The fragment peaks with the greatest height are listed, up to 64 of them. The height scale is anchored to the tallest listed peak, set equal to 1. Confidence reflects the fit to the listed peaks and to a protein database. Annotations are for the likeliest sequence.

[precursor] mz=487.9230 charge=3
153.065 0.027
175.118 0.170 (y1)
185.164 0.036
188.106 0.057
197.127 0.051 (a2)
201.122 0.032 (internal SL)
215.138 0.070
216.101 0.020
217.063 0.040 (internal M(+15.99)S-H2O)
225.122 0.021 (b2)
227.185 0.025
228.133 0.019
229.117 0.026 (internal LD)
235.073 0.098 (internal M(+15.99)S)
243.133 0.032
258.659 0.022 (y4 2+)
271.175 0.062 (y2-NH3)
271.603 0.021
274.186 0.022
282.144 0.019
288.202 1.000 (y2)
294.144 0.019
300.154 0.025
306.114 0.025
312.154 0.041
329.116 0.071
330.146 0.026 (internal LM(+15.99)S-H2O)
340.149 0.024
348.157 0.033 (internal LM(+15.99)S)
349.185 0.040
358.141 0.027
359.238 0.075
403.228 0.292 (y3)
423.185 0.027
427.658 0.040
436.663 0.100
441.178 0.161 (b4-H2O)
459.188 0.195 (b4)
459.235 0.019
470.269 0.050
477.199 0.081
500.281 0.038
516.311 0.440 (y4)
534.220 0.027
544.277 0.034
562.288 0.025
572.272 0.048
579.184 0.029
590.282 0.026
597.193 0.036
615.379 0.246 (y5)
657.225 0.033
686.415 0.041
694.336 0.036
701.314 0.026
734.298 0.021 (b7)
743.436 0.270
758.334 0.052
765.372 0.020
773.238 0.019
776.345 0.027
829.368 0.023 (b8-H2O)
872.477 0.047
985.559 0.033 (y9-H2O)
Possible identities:
1. (-17.03)-QLM(+15.99)STSSLVLDLR, 0.90
2. (-17.03)-QLSM(+15.99)TSSLVLDLR, 0.05
Two adjacent residues could be the other way round.
Theoretical neutral mass: 1460.7545 Da; Precursor error: -5.0 ppm; Bond coverage: 8 of 12; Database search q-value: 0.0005; Precursor neutral mass: 1460.747 Da

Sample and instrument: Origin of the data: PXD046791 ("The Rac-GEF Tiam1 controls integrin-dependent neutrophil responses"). Species of origin: Mus musculus. Sample details: material: neutrophils; treatment: fMLP; bait GST-Rac1-G15A; extract: GST-Rac1-G15A pull-down, high-pH reversed-phase fractions. Proteins were digested with trypsin. Spectra were acquired by HCD fragmentation; the instrument was Orbitrap Fusion Lumos.